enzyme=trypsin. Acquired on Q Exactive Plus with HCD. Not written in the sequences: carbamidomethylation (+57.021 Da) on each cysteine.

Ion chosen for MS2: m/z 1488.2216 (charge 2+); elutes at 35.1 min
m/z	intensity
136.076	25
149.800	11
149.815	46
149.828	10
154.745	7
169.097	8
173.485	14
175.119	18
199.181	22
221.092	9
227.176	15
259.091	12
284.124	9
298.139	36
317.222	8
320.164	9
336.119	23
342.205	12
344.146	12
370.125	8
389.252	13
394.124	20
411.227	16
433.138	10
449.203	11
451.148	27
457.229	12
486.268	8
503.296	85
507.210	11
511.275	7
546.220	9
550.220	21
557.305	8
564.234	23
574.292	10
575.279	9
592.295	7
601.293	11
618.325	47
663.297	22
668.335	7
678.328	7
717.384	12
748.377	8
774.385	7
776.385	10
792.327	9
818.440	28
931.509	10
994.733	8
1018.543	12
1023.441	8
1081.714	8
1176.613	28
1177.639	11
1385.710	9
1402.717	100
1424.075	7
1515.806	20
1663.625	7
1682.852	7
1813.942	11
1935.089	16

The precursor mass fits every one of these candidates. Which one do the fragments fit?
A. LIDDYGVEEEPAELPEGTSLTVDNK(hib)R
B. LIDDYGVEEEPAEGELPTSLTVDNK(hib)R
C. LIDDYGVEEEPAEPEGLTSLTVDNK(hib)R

Candidate A: LIDDYGVEEEPAELPEGTSLTVDNK(hib)R.

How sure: strong, 90%
Explained peaks:
- 136.08: Y immonium
- 169.10: internal PA
- 175.12: y1
- 199.18: a2
- 221.09: internal YG
- 227.18: b2
- 259.09: internal EE
- 284.12: internal PEG
- 298.14: internal EPA
- 320.16: internal YGV
- 336.12: internal DYG
- 342.21: b3
- 344.15: internal IDD
- 389.25: y2
- 394.12: internal DDY
- 411.23: internal PAEL
- 449.20: internal YGVE
- 451.15: internal DDYG
- 457.23: b4
- 486.27: y3-NH3
- 503.30: y3
- 507.21: internal IDDY
- 601.29: y4-NH3
- 618.33: y4
- 717.38: y5
- 776.39: b7
- 818.44: y6
- 931.51: y7
- 1018.54: y8
- 1176.61: y10
- 1385.71: y12-NH3
- 1402.72: y12
- 1515.81: y13